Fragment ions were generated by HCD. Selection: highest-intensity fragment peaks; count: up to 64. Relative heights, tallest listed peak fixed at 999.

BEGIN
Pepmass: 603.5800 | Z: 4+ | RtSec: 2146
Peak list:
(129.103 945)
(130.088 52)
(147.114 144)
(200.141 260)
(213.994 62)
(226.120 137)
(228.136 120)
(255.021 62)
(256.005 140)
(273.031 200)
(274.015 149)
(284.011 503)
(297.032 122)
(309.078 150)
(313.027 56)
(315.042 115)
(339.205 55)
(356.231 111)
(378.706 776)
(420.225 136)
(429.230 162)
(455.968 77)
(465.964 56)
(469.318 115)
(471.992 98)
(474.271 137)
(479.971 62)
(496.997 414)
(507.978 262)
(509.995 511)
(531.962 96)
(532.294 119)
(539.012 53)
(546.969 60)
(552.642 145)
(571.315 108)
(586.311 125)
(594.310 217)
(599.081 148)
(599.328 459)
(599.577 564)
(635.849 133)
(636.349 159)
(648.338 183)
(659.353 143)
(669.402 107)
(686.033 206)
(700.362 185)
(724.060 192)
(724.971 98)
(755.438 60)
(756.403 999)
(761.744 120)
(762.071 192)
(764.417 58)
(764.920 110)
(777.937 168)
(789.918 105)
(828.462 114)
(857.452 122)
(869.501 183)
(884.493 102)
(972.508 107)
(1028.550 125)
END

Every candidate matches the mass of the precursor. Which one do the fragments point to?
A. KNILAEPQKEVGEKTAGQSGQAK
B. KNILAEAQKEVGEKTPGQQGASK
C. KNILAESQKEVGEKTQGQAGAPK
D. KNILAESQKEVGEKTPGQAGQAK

KNILAESQKEVGEKTPGQAGQAK (D).

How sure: high, 99%
Matched peaks:
147.114  y1
474.271  y5
659.353  y7
756.403  y8
378.706  y8 2+
857.452  y9
429.230  y9 2+
586.311  y12 2+
635.849  y13 2+
700.362  y14 2+
764.417  y15 2+
648.338  y19 3+
1028.550  y20 2+
686.033  y20 3+
761.744  y22 3+
356.231  b3
469.318  b4
669.402  b6
884.493  b8
571.315  b10 2+
777.937  b14 2+
828.462  b15 2+
552.642  b15 3+
129.103  y1-H2O
130.088  y1-NH3
200.141  y2-H2O
420.225  y9-H2O 2+
226.120  b2-NH3
339.205  b3-NH3
599.081  parent-H2O 4+
599.328  parent-NH3 4+
228.136  internal NI
599.577  parent-NH3 4+ isotope
636.349  y13 2+ isotope